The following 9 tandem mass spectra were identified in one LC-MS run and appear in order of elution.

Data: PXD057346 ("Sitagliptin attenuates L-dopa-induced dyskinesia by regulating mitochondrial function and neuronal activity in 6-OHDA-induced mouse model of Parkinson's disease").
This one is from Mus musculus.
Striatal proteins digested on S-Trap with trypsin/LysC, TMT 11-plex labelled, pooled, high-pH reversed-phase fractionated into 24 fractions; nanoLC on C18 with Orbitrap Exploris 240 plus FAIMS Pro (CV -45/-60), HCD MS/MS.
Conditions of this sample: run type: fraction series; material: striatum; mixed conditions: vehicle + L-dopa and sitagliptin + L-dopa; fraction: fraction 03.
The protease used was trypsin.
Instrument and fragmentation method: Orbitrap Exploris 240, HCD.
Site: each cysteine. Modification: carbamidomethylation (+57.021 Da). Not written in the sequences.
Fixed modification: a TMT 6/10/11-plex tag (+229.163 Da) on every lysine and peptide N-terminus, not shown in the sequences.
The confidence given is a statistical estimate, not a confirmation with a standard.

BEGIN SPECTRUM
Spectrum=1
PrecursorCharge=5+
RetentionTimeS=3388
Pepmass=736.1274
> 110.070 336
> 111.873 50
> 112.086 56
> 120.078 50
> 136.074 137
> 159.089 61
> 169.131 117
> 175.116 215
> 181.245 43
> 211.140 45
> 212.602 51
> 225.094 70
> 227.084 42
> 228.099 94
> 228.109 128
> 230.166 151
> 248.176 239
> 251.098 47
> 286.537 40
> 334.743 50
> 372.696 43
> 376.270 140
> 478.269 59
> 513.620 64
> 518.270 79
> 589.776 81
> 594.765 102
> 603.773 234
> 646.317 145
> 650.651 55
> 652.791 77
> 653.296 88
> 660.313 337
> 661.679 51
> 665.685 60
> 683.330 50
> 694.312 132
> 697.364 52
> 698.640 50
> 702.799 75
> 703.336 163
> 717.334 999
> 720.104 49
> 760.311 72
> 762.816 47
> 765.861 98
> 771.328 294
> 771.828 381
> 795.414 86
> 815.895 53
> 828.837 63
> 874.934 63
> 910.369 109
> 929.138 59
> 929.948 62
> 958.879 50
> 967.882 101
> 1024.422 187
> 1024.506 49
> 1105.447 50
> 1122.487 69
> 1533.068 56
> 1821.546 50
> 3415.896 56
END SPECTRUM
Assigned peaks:
m/z 175.116: y1 +R
m/z 760.311: y6
m/z 702.799: y12^2
m/z 771.328: y13^2 +H
m/z 828.837: y14^2 +D
m/z 910.369: y15^2 +Y
m/z 967.882: y16^2 +D
m/z 1024.422: y17^2 +L
m/z 1122.487: y19^2 +PV
m/z 694.312: b4
m/z 603.773: b9^2
m/z 660.313: b10^2 +L
m/z 717.334: b11^2 +N
m/z 765.861: b12^2 +P
m/z 762.816: y13-NH3^2
m/z 958.879: y16-H2O^2
m/z 594.765: b9-H2O^2
m/z 110.070: immonium H
m/z 112.086: immonium R-NH3
m/z 120.078: immonium F
m/z 136.074: immonium Y
m/z 230.166: tag ion
m/z 771.828: y13^2 isotope
ID: DSFDDRGPSLNPVLDYDHGSRSQESGYYDR
Certainty: fairly high
Modifications: only the fixed ones | Calculated mass: 3675.6665 Da | Share of listed intensity explained: 59% | Cleavages seen: 13 of 29 | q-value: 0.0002

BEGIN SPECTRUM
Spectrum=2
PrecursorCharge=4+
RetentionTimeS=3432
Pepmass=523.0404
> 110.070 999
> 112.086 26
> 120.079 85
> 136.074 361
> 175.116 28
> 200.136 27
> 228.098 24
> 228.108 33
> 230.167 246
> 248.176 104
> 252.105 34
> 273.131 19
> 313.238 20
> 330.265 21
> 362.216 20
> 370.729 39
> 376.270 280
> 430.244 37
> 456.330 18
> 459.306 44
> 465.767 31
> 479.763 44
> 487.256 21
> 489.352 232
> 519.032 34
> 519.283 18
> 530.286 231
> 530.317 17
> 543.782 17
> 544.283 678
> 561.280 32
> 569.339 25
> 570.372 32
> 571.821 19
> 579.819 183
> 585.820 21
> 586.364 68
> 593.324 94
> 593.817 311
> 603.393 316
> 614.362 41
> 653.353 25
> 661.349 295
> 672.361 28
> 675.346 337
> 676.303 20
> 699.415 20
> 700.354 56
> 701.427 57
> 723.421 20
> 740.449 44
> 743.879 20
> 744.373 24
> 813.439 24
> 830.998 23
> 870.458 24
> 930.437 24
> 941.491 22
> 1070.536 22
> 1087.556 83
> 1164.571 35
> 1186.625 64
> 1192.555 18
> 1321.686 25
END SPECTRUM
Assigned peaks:
m/z 376.270: y1 +K
m/z 489.352: y2 +L
m/z 603.393: y3 +N
m/z 740.449: y4 +H
m/z 370.729: y4^2
m/z 430.244: b2 +EA
m/z 561.280: b3 +M
m/z 479.763: b7^2
m/z 1087.556: b8 +E
m/z 544.283: b8^2
m/z 1186.625: b9 +V
m/z 593.817: b9^2
m/z 675.346: b10^2 +Y
m/z 743.879: b11^2 +H
m/z 586.364: y3-NH3
m/z 723.421: y4-NH3
m/z 362.216: y4-NH3^2
m/z 700.354: b4-NH3
m/z 813.439: b5-NH3
m/z 870.458: b6-NH3
m/z 941.491: b7-NH3
m/z 1070.536: b8-NH3
m/z 252.105: internal HN
m/z 110.070: immonium H
m/z 112.086: immonium R-NH3
m/z 136.074: immonium Y
m/z 230.167: tag ion
ID: EAMRIGAEVYHNLK
Certainty: high
Modifications: only the fixed ones | Calculated mass: 2088.1556 Da | Share of listed intensity explained: 71% | Cleavages seen: 9 of 13 | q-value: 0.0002

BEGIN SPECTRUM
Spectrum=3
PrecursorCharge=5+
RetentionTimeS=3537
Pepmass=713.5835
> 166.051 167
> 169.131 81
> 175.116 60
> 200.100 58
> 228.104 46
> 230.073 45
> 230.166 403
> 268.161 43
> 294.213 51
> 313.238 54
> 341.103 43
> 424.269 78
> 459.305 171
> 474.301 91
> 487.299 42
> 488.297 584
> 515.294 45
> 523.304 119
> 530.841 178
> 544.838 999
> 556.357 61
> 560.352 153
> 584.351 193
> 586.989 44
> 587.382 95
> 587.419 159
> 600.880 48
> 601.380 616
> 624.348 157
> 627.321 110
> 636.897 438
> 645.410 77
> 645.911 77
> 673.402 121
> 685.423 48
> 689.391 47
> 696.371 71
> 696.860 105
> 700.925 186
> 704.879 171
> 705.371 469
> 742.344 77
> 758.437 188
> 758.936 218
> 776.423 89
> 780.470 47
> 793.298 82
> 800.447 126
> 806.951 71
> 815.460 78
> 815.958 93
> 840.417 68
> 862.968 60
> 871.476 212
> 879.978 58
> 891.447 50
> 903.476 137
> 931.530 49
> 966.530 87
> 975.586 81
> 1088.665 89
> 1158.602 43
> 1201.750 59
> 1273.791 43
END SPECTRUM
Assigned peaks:
m/z 166.051: y1 +M[+15.9949]
m/z 523.304: y2 +K
m/z 624.348: y3 +T
m/z 840.417: y5 +SE
m/z 903.476: y12^2
m/z 587.419: b1 +K
m/z 294.213: b1^2
m/z 424.269: b3^2 +PY
m/z 975.586: b4 +Q
m/z 488.297: b4^2
m/z 1088.665: b5 +L
m/z 544.838: b5^2
m/z 1201.750: b6 +I
m/z 601.380: b6^2
m/z 636.897: b7^2 +A
m/z 700.925: b8^2 +Q
m/z 758.437: b9^2 +D
m/z 815.460: b10^2 +N
m/z 879.978: b11^2 +E
m/z 459.305: y2-CH4SO
m/z 560.352: y3-CH4SO
m/z 689.391: y4-CH4SO
m/z 776.423: y5-CH4SO
m/z 891.447: y6-CH4SO
m/z 1158.602: y9-CH4SO
m/z 871.476: y12-CH4SO^2
m/z 806.951: b10-NH3^2
m/z 200.100: internal AQ
m/z 230.073: internal DN
m/z 268.161: internal PVA
m/z 487.299: internal EK
m/z 584.351: internal PEK
m/z 780.470: internal PEKPV
m/z 230.166: tag ion
m/z 758.936: b9^2 isotope
m/z 815.958: b10^2 isotope
ID: KPYQLIAQDNEPEKPVADSETKM[+15.9949]
Certainty: high
Modifications: oxidation on M23 | Calculated mass: 3562.9364 Da | Share of listed intensity explained: 71% | Cleavages seen: 14 of 22 | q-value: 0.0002 | Protein match: Excitatory amino acid transporter 1 (Slc1a3, P56564) | Taxon: Mus musculus

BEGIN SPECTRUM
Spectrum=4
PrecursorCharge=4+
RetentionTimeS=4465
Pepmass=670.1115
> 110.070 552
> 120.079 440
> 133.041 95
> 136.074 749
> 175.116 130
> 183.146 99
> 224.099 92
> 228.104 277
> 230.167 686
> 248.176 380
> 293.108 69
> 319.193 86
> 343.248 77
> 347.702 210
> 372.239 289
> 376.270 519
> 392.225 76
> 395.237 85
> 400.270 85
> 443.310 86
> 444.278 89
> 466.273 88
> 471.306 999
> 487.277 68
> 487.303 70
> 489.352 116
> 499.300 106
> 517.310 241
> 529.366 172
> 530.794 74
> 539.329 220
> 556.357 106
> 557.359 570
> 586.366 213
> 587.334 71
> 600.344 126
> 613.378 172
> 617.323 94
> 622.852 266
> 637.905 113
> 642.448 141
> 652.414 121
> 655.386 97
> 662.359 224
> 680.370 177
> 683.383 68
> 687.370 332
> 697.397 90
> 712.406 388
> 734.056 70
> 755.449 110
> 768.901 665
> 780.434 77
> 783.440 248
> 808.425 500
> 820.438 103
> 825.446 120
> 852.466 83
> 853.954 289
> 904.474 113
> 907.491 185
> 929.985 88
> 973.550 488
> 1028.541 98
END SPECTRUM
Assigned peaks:
m/z 376.270: y1 +K
m/z 539.329: y2 +Y
m/z 652.414: y3 +L
m/z 395.237: y4^2 +H
m/z 973.550: y6 +PS
m/z 487.277: y6^2
m/z 517.310: b3 +TVS
m/z 680.370: b4 +Y
m/z 808.425: b5 +Q
m/z 907.491: b6 +V
m/z 499.300: b3-H2O
m/z 662.359: b4-H2O
m/z 780.434: a5
m/z 110.070: immonium H
m/z 136.074: immonium Y
m/z 230.167: tag ion
ID: TVSYQVIGEDNVAVPSHLYK
Certainty: fairly high
Modifications: only the fixed ones | Calculated mass: 2676.4529 Da | Share of listed intensity explained: 36% | Cleavages seen: 9 of 19 | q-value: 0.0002 | Protein match: Nuclease EXOG, mitochondrial (Exog, Q8C163) | Taxon: Mus musculus

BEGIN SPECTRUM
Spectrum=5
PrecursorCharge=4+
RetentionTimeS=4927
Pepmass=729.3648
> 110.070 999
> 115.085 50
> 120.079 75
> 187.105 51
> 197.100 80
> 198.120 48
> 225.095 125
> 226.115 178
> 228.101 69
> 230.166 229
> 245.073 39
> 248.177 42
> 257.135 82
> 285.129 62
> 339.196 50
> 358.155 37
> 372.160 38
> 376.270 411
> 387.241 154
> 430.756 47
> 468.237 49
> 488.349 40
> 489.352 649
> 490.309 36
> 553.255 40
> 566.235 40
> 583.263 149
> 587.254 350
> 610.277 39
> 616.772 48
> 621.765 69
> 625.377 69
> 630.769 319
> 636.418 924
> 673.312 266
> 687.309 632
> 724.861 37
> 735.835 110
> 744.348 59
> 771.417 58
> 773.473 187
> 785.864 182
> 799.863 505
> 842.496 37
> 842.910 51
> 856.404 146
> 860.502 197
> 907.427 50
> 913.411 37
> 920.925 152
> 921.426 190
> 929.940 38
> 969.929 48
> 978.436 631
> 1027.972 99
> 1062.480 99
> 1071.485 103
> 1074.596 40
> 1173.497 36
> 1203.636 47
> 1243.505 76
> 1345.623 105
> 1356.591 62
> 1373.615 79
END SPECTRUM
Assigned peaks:
m/z 376.270: y1 +K
m/z 489.352: y2 +L
m/z 636.418: y3 +F
m/z 773.473: y4 +H
m/z 387.241: y4^2
m/z 860.502: y5 +S
m/z 430.756: y5^2
m/z 1074.596: y7 +DV
m/z 1203.636: y8 +E
m/z 771.417: y11^2 +PQL
m/z 553.255: b2 +YC
m/z 610.277: b3 +G
m/z 1173.497: b7
m/z 587.254: b7^2
m/z 630.769: b8^2 +S
m/z 1373.615: b9 +I
m/z 687.309: b9^2
m/z 735.835: b10^2 +P
m/z 799.863: b11^2 +Q
m/z 856.404: b12^2 +L
m/z 920.925: b13^2 +E
m/z 978.436: b14^2 +D
m/z 1027.972: b15^2 +V
m/z 1071.485: b16^2 +S
m/z 842.496: y5-H2O
m/z 1243.505: b8-NH3
m/z 621.765: b8-H2O^2
m/z 1356.591: b9-NH3
m/z 969.929: b14-NH3^2
m/z 1062.480: b16-H2O^2
m/z 1345.623: a9
m/z 724.861: p-H2O^4
m/z 187.105: internal VS
m/z 197.100: internal SH-CO
m/z 198.120: internal PQ-CO
m/z 225.095: internal SH
m/z 226.115: internal PQ
m/z 245.073: internal ED
m/z 257.135: internal HF-CO
m/z 285.129: internal HF
m/z 339.196: internal IPQ
m/z 358.155: internal LED
m/z 372.160: internal SHF
m/z 468.237: internal PQLE
m/z 583.263: internal PQLED
m/z 110.070: immonium H
m/z 120.079: immonium F
m/z 230.166: tag ion
m/z 921.426: b13^2 isotope
ID: YCGYREDSIPQLEDVSHFLK
Certainty: high
Modifications: only the fixed ones | Calculated mass: 2913.4737 Da | Share of listed intensity explained: 89% | Cleavages seen: 15 of 19 | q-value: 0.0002 | Protein match: Tyrosine 3-monooxygenase (Th, P24529) | Taxon: Mus musculus

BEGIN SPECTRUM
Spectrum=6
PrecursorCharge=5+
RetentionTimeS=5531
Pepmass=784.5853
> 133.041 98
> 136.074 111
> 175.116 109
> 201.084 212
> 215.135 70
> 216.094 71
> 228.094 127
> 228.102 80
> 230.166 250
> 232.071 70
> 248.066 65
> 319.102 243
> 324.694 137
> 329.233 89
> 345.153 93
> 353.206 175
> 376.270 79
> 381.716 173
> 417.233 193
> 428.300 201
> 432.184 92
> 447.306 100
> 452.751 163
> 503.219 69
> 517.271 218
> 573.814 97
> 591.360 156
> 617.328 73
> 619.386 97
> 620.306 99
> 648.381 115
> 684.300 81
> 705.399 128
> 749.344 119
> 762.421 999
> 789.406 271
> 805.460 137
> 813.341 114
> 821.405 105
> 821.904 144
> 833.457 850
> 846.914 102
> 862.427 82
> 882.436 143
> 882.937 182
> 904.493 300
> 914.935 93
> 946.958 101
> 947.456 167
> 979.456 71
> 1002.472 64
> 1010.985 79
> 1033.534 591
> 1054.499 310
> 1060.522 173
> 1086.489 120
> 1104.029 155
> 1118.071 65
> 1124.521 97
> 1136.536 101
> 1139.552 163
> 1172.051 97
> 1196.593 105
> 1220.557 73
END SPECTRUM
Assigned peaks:
m/z 175.116: y1 +R
m/z 684.300: y5
m/z 813.341: y6 +E
m/z 1124.521: y9 +PTL
m/z 821.405: y11^2 +KC
m/z 1086.489: y16^2
m/z 329.233: b1 +V
m/z 428.300: b2 +V
m/z 591.360: b3 +Y
m/z 648.381: b4 +G
m/z 705.399: b5 +G
m/z 762.421: b6 +G
m/z 833.457: b7 +A
m/z 904.493: b8 +A
m/z 1033.534: b9 +E
m/z 620.306: y5-CH4SO
m/z 749.344: y6-CH4SO
m/z 862.427: y7-CH4SO
m/z 1060.522: y9-CH4SO
m/z 1220.557: y10-CH4SO
m/z 789.406: y11-CH4SO^2
m/z 1054.499: y16-CH4SO^2
m/z 805.460: a7
m/z 319.102: internal SCA
m/z 345.153: internal CAL
m/z 432.184: internal ISCA
m/z 133.041: immonium C(cam)
m/z 136.074: immonium Y
m/z 230.166: tag ion
m/z 821.904: y11^2 isotope
ID: VVYGGGAAEISCALAVSQEADKCPTLEQYAM[+15.9949]R
Certainty: fairly high
Modifications: oxidation on M31 | Calculated mass: 3917.9367 Da | Share of listed intensity explained: 62% | Cleavages seen: 15 of 31 | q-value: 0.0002 | Protein match: T-complex protein 1 subunit epsilon (Cct5, P80316) | Taxon: Mus musculus

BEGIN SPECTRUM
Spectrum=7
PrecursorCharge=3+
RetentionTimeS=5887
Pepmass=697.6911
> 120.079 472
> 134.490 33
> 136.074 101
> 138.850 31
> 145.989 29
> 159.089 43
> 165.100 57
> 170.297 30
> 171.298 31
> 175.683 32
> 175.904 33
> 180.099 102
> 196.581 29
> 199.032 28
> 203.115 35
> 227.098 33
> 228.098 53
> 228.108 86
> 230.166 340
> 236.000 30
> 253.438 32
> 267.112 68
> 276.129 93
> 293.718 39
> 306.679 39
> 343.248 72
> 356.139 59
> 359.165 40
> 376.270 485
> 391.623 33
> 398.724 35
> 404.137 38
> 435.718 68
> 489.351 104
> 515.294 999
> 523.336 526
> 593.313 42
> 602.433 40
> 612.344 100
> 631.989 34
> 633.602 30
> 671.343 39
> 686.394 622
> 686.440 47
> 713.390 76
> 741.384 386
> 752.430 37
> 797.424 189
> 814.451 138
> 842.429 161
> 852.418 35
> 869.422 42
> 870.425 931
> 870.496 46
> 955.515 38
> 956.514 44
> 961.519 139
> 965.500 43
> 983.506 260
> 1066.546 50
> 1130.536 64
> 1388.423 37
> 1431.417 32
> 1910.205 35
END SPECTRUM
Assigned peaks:
m/z 376.270: y1 +K
m/z 523.336: y2 +F
m/z 686.394: y3 +Y
m/z 814.451: y4 +Q
m/z 961.519: y5 +F
m/z 343.248: b1 +L
m/z 515.294: b3 +GD
m/z 612.344: b4 +P
m/z 741.384: b5 +E
m/z 870.425: b6 +E
m/z 983.506: b7 +L
m/z 1130.536: b8 +M[+15.9949]
m/z 797.424: y4-NH3
m/z 852.418: b6-H2O
m/z 965.500: b7-H2O
m/z 1066.546: b8-CH4SO
m/z 713.390: a5
m/z 842.429: a6
m/z 955.515: a7
m/z 227.098: internal PE
m/z 276.129: internal FQ
m/z 356.139: internal PEE
m/z 120.079: immonium F
m/z 136.074: immonium Y
m/z 230.166: tag ion
m/z 956.514: a7 isotope
ID: LGDPEELM[+15.9949]FQYFK
Certainty: high
Modifications: oxidation on M8 | Calculated mass: 2090.0800 Da | Share of listed intensity explained: 80% | Cleavages seen: 11 of 12 | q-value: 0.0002 | Protein match: N-alpha-acetyltransferase 25, NatB auxiliary subunit (Naa25, Q8BWZ3) | Taxon: Mus musculus

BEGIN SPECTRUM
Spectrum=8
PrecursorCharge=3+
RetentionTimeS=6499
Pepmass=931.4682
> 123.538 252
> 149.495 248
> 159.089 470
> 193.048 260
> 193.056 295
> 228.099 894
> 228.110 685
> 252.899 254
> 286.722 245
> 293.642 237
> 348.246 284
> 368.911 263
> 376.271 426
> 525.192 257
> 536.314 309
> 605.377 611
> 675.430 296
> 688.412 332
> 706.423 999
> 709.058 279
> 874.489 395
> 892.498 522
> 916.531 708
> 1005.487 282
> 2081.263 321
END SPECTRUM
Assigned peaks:
m/z 376.271: y1 +K
m/z 675.430: y3 +WI
m/z 916.531: y6 +PGS
m/z 605.377: b3 +VYL
m/z 706.423: b4 +T
m/z 892.498: b5 +W
m/z 688.412: b4-H2O
m/z 874.489: b5-H2O
m/z 159.089: immonium W
ID: VYLTWPVPNCAEGCPGSWIK
Certainty: fairly high
Modifications: only the fixed ones | Calculated mass: 2791.4232 Da | Share of listed intensity explained: 47% | Cleavages seen: 6 of 19 | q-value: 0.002 | Protein match: N-acetylglucosamine-1-phosphotransferase subunits alpha/beta (Gnptab, Q69ZN6) | Taxon: Mus musculus

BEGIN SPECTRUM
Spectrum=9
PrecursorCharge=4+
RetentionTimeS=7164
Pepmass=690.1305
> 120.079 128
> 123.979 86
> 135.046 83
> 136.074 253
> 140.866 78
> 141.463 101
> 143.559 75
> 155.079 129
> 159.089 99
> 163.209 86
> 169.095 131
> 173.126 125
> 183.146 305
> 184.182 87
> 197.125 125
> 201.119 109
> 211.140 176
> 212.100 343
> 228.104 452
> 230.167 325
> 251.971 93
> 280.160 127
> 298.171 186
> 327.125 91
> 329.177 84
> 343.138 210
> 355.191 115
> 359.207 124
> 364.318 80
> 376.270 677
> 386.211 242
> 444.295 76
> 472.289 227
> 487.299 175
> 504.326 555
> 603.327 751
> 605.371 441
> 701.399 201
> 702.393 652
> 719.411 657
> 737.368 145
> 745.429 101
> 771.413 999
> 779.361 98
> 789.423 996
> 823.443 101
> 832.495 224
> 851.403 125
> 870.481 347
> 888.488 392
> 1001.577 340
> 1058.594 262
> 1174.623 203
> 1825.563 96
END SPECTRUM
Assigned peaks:
m/z 376.270: y1 +K
m/z 504.326: y2 +Q
m/z 605.371: y3 +T
m/z 719.411: y4 +N
m/z 832.495: y5 +L
m/z 1174.623: y8 +PNM
m/z 359.207: b1 +E
m/z 472.289: b2 +L
m/z 603.327: b3 +M
m/z 702.393: b4 +V
m/z 789.423: b5 +S
m/z 888.488: b6 +V
m/z 1001.577: b7 +L
m/z 1058.594: b8 +G
m/z 487.299: y2-NH3
m/z 701.399: y4-H2O
m/z 771.413: b5-H2O
m/z 870.481: b6-H2O
m/z 444.295: a2
m/z 155.079: internal GP
m/z 173.126: internal LS-CO
m/z 183.146: internal PL-CO
m/z 201.119: internal LS
m/z 211.140: internal PL
m/z 212.100: internal PN
m/z 280.160: internal PLS-H2O
m/z 298.171: internal PLS
m/z 327.125: internal DPN
m/z 329.177: internal LNT
m/z 343.138: internal PNM
m/z 355.191: internal GPLS
m/z 230.167: tag ion
ID: ELMVSVLGPLSIDPNMLNTQK
Certainty: high
Modifications: only the fixed ones | Calculated mass: 2756.5222 Da | Share of listed intensity explained: 79% | Cleavages seen: 14 of 20 | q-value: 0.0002 | Protein match: Dystonin (Dst, Q91ZU6) | Taxon: Mus musculus